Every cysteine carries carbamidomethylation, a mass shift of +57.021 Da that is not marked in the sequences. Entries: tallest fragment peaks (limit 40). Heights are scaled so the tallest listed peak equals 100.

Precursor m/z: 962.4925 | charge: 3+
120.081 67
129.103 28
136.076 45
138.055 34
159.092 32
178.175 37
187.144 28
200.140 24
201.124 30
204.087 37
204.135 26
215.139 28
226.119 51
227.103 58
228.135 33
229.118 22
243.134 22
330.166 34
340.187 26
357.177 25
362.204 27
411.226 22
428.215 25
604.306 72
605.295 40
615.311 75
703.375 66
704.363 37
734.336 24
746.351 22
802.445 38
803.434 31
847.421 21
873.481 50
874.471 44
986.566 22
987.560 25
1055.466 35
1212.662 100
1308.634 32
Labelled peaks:
204.135	y2
362.204	y4
604.306	y7
703.375	y8
802.445	y9
873.481	y10
986.566	y11
1212.662	y13
243.134	b2
734.336	b7
847.421	b8
129.103	y1-H2O
215.139	a2
330.166	a3
340.187	int LPQ[Deamidated]
411.226	int PQ[Deamidated]IA
120.081	F immonium
Peptide: LQ[Deamidated]DAFSAIGQNADLDLPQ[Deamidated]IAVVGGQSAGK (0.50); else none of these (0.50)
Neutral mass: 2884.456 Da

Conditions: Proteins reduced (DTT), alkylated (iodoacetamide), trypsin digested twice, desalted on C18/HLB; intact glycopeptides enriched by Oasis MAX and/or ZIC-HILIC in different orders; some treated with exoglycosidases; LC-MS/MS on Orbitrap Fusion Lumos with stepped collision energy. Sample conditions: organism: Mus musculus; material: brain; treatment: sialidase. Enzyme: trypsin. Acquisition: HCD on Orbitrap Fusion Lumos.